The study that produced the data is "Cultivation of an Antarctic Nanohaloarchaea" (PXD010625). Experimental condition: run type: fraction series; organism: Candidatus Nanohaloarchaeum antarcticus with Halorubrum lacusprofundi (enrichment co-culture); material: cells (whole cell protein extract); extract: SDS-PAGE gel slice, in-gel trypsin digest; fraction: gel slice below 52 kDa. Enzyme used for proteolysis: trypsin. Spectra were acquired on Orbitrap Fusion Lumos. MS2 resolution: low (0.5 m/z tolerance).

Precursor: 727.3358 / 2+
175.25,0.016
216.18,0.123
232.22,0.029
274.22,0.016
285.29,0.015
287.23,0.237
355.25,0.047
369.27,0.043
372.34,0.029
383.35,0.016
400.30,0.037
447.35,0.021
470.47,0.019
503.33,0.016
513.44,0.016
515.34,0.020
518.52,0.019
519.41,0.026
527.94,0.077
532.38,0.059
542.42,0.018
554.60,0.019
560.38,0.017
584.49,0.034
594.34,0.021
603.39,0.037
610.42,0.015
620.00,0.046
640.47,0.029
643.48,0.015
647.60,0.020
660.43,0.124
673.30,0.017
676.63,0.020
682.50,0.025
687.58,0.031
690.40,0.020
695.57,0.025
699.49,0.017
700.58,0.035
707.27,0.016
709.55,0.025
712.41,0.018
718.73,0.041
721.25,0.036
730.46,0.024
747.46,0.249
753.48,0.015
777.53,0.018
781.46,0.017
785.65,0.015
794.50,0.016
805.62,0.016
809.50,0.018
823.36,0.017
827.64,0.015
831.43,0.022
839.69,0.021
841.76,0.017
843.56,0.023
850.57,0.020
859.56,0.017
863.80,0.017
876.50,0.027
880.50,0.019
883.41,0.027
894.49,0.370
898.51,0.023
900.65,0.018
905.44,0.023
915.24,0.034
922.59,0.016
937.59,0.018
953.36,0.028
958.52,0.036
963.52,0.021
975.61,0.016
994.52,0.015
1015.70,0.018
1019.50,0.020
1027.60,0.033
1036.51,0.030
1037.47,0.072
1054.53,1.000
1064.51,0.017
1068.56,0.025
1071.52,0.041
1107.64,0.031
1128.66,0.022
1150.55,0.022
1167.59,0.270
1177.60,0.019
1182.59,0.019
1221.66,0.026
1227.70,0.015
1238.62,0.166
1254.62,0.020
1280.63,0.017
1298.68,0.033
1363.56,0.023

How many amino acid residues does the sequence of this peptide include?
The peptide has 13 residues.

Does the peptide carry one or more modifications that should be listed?
Yes. To be listed: carbamidomethylation on C5.

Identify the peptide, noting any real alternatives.
TNAIC[+57.0215]FSGAYHGR
Reliability: confident

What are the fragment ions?
1054.53 y9, 894.49 y8, 1167.59 y10, 747.46 y7, 287.23 b3, 1238.62 y11, 660.43 y6, 216.18 b2, 527.94 y9++, 1037.47 y9-NH3, 620.00 y11++, 369.27 y3, 603.39 y5, 400.30 b4, 584.49 y10++, 1036.51 y9-H2O, 232.22 y2, 372.34 a4, 876.50 y8-H2O, 1221.66 y11-NH3, 1068.56 b10-NH3, 730.46 y7-NH3, 905.44 b9-NH3, 1150.55 y10-NH3

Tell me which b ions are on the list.
b2, b3 and b4.

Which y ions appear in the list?
y2, y3, y5, y6, y7, y8, y9, y10 and y11.

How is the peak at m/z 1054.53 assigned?
At m/z 1054.53 the ion is y9, which denotes the last 9 residues (CFSGAYHGR), charge 1+.